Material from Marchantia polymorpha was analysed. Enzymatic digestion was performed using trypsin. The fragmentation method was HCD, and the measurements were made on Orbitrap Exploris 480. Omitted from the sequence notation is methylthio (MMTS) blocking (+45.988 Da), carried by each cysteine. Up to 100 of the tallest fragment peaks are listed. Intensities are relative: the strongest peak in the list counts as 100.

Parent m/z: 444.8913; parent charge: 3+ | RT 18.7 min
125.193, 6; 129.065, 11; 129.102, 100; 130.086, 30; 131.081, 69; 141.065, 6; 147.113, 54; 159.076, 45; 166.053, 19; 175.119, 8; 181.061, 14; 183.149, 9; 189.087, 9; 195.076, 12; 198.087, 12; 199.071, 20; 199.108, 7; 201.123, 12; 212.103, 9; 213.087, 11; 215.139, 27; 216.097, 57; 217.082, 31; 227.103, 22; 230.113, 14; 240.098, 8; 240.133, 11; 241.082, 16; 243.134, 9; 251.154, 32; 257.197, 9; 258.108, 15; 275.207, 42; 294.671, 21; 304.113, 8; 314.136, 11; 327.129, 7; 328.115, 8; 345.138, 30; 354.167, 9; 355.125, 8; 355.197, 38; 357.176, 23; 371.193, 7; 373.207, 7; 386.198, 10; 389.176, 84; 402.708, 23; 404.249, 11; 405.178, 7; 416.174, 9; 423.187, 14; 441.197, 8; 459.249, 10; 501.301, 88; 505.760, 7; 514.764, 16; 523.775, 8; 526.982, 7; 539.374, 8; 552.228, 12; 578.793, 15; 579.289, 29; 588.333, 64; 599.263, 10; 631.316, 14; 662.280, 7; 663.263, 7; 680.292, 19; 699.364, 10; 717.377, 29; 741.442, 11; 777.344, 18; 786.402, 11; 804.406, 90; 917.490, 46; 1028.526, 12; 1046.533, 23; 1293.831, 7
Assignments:
y1 +K	147.11
y2 +K	275.21
y3 +E	404.25
y4 +P	501.30
y4^2	251.15
y5 +S	588.33
y5^2	294.67
y6 +E	717.38
y7 +S	804.41
y7^2	402.71
y8 +L	917.49
y8^2	459.25
y9 +E	1046.53
y9^2	523.78
y11^2 +SQ	631.32
b2 +AS	159.08
b4 +QE	416.17
y1-H2O	129.10
y1-NH3	130.09
y2-H2O	257.20
y6-H2O	699.36
y7-H2O	786.40
y9-H2O	1028.53
y9-H2O^2	514.76
y10-H2O^2	578.79
y10-NH3^2	579.29
b2-H2O	141.07
b6-NH3	599.26
a2	131.08
int SE-CO	189.09
int SQ-H2O	198.09
int SE-H2O	199.07
int PE-CO	199.11
int LS	201.12
int EL-CO	215.14
int SQ	216.10
int SE	217.08
int PE	227.10
int QE-CO	230.11
int QE-H2O	240.10
int EL	243.13
int QE	258.11
int SES	304.11
int ESP	314.14
int SQE-H2O	327.13
int SQE	345.14
int PEK	355.20
int QEL	371.19
Peptide: ASQELSESPEKK
Reliability: high
Next best: -
Molecular formula: C55H93N15O23
Calculated monoisotopic mass: 1331.6569 Da
Error: -3.6 ppm
Share of listed intensity explained: 76%
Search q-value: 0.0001
Organism: Marchantia polymorpha